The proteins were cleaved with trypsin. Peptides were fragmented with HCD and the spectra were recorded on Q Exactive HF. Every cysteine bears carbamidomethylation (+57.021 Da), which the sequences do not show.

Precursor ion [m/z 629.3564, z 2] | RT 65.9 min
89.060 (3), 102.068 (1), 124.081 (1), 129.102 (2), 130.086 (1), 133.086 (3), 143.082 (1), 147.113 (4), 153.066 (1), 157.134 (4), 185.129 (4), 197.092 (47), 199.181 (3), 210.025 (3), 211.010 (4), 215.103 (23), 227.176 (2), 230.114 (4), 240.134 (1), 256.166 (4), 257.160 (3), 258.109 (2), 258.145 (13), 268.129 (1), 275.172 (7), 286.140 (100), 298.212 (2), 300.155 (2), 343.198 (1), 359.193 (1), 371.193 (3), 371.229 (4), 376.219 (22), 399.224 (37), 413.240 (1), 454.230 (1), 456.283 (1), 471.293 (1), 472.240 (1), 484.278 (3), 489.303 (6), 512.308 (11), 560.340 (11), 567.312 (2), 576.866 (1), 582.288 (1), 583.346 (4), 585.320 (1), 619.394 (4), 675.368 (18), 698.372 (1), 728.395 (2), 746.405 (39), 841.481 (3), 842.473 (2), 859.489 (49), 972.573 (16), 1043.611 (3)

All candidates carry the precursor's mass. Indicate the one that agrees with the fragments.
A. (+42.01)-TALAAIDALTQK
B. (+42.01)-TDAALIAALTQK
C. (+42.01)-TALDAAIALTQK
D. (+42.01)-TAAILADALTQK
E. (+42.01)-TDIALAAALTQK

D

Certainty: high
Identified fragments: y1-H2O at 129.102 | y1-NH3 at 130.086 | int AA at 143.082 | y1 at 147.113 | int AI-CO at 157.134 | int AI at 185.129 | b2-H2O at 197.092 | int IL-CO at 199.181 | b2 at 215.103 | int IL at 227.176 | int TQ at 230.114 | int AAI at 256.166 | y2-H2O at 257.160 | int ADA at 258.109 | a3 at 258.145 | b3-H2O at 268.129 | y2 at 275.172 | b3 at 286.140 | int AIL at 298.212 | int LAD at 300.155 | int LTQ at 343.198 | y3-NH3 at 359.193 | int LADA at 371.193 | a4 at 371.229 | y3 at 376.219 | b4 at 399.224 | int ILAD at 413.240 | y4-H2O at 471.293 | y4 at 489.303 | b5 at 512.308 | y5 at 560.340 | b6 at 583.346 | y6 at 675.368 | b7 at 698.372 | y7-H2O at 728.395 | y7 at 746.405 | y8-H2O at 841.481 | y8 at 859.489 | y9 at 972.573 | y10 at 1043.611